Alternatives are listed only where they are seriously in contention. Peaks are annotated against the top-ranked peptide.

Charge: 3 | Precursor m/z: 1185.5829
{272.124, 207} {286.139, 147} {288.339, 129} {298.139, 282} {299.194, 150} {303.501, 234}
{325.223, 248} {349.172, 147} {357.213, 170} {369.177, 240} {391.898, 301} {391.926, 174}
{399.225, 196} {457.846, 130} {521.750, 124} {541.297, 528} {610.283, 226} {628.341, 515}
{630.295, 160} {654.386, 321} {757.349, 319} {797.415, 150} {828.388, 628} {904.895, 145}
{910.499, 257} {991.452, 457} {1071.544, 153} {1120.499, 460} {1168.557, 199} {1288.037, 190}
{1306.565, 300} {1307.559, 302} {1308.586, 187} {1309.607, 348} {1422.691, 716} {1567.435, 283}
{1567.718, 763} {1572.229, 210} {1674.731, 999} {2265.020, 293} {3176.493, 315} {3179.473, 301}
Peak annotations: y3 +DSK at 349.172; y5 +NF at 610.283; y6 +F at 757.349; y7 +A at 828.388; y8 +Y at 991.452; y9 +E at 1120.499; y10 +W at 1306.565; y14 at 1674.731; b4 at 399.225; b7 +VGV at 654.386; internal-GDV at 272.124; internal-LGD at 286.139; internal-EPA at 298.139; internal-PVK at 325.223; internal-PAEA at 369.177; y10 isotope at 1307.559
Best hit: ILGDVGVPVKQEQSLSTEPAEAWEYAFNFDSK (very likely)
Mods: none; Elemental formula: C161H240N38O53; Error: +0.4 ppm; Bond coverage: 10 of 31; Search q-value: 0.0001; Measured neutral mass: 3553.727 Da; Order not shown by the fragments: I1-D4, V5-V7, P8-E18, P19-A22, N28-F29, D30-K32

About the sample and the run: The sample derives from Schistosoma mansoni. Recorded for this sample: material: esophageal fragment; time: adult, 45 days after mouse infection. Peptides were generated by digestion with trypsin.